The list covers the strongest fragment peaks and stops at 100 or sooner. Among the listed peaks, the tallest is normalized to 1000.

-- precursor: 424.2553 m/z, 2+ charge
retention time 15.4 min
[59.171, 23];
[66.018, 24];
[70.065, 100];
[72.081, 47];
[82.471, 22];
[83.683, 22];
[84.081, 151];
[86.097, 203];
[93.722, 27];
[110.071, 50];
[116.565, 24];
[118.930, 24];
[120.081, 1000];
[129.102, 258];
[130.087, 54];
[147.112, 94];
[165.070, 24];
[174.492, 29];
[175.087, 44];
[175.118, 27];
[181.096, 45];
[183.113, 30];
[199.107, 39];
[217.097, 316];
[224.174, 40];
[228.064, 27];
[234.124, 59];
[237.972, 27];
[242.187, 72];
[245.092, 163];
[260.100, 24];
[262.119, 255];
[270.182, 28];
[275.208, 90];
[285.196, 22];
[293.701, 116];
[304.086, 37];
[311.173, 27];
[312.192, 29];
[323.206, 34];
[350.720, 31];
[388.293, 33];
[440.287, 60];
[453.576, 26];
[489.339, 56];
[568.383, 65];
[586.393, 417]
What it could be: {"FNPTIKK": "very high, 99%"}
Modified residues: none
Elemental formula: C40H66N10O10
Calculated monoisotopic mass: 846.4963 Da
Mass error: -0.3 ppm
Explained intensity: 77%
Backbone bonds with an ion: 6 of 6
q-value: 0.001
Precursor neutral mass: 846.496 Da
Explained peaks: [(147.11, "y1"), (275.21, "y2"), (388.29, "y3"), (489.34, "y4"), (586.39, "y5"), (293.70, "y5++"), (350.72, "y6++"), (262.12, "b2"), (129.10, "y1-H2O"), (130.09, "y1-NH3"), (568.38, "y5-H2O"), (245.09, "b2-NH3"), (234.12, "a2"), (181.10, "PT-H2O internal"), (199.11, "PT internal"), (242.19, "IK internal"), (312.19, "PTI internal"), (440.29, "PTIK internal"), (70.07, "imm. P"), (84.08, "imm. K-NH3"), (86.10, "imm. L/I"), (120.08, "imm. F")]

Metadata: Derived from Maribacter sp. MAR_2009_72. The sample: strain: MAR_2009_72 (DSM 29384); material: cells; medium: HaHa_100V with 0.3 g/L casamino acids; treatment: galactose; dose: 2 g/L; time: harvest at OD600 0.25. Enzymatic digestion was performed using trypsin. The mass spectrometer used was Q Exactive HF, with HCD as the fragmentation method.